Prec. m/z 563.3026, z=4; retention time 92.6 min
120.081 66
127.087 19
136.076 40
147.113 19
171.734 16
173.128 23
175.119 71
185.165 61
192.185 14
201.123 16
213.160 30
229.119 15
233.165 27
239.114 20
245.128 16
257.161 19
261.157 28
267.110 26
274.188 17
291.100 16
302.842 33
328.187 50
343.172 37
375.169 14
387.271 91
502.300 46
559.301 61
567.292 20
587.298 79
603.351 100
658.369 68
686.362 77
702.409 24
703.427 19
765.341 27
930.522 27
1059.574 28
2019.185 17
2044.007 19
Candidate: GERPFVLGPTHEEVVTDIVR [99%]
Mods: none | Calculated monoisotopic mass: 2249.1804 Da | Taxon: Proteus mirabilis
Assignments: {"immonium F": 120.081, "internal VT-CO": 173.128, "y1": 175.119, "internal VL-CO": 185.165, "internal VT": 201.123, "internal VL": 213.160, "internal EV": 229.119, "internal TH": 239.114, "internal PF": 245.128, "y2-NH3": 257.161, "internal HE": 267.110, "y2": 274.188, "internal EVV": 328.187, "b3": 343.172, "y3": 387.271, "y4": 502.300, "a5": 559.301, "b5": 587.298, "y5": 603.351, "a6": 658.369, "b6": 686.362, "y6": 702.409, "y8": 930.522, "y9": 1059.574}

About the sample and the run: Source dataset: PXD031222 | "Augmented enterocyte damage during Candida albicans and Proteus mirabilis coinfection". The study covers Candida albicans and Proteus mirabilis HI4320. The sample: strain: HI4320; medium: KBM cell culture medium; treatment: none (unconditioned medium); time: 5 h. Protease used: trypsin. Measured on Q Exactive HF.